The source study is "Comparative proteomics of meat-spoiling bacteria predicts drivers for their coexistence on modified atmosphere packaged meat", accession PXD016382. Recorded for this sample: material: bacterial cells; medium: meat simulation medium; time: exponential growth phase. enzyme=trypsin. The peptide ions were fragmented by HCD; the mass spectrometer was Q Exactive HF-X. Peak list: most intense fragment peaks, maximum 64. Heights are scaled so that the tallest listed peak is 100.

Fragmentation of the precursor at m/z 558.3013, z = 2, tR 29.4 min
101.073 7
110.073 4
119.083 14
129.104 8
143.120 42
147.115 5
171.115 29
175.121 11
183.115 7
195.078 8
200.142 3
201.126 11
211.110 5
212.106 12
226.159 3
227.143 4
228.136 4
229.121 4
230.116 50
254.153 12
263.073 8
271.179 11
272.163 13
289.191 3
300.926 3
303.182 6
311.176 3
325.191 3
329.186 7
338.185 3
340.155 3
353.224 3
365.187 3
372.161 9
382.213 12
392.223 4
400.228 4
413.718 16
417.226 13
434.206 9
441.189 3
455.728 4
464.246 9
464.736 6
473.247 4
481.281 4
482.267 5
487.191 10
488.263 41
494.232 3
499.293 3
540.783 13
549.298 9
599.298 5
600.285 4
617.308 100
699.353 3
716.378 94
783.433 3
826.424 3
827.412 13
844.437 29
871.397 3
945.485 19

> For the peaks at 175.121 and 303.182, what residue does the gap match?
The spacing comes out at 128.061. That corresponds to glutamine (Q), residue mass 128.059.

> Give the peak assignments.
101.073: imm(Q); 143.120: a2; 171.115: b2; 175.121: y1; 200.142: internal-QV-CO; 201.126: internal-VE-CO; 211.110: internal-VE-H2O; 212.106: internal-TQ-H2O; 228.136: internal-QV; 229.121: internal-VE; 230.116: internal-TQ; 254.153: b3-H2O; 272.163: b3; 303.182: y2; 311.176: internal-TQV-H2O; 329.186: internal-TQV; 382.213: b4-H2O; 400.228: b4; 413.718: y7-H2O++; 417.226: y3; 464.246: y8-H2O++; 464.736: y8-NH3++; 473.247: y8++; 481.281: b5-H2O; 482.267: b5-NH3; 488.263: y4; 499.293: b5; 549.298: precursor-H2O++; 599.298: y5-H2O; 600.285: y5-NH3; 617.308: y5; 699.353: y6-NH3; 716.378: y6; 826.424: y7-H2O; 827.412: y7-NH3; 844.437: y7; 945.485: y8

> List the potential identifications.
GLTQVEANQR
Conf.: very strong, 99%

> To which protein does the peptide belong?
Calcium-transporting ATPase (C122C_1397, A0ABM9V6C2, Leuconostoc gasicomitatum), residues 25 to 34; number of other genes with the same peptide: 1.

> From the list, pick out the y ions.
y1, y2, y3, y4, y5, y6, y7 and y8.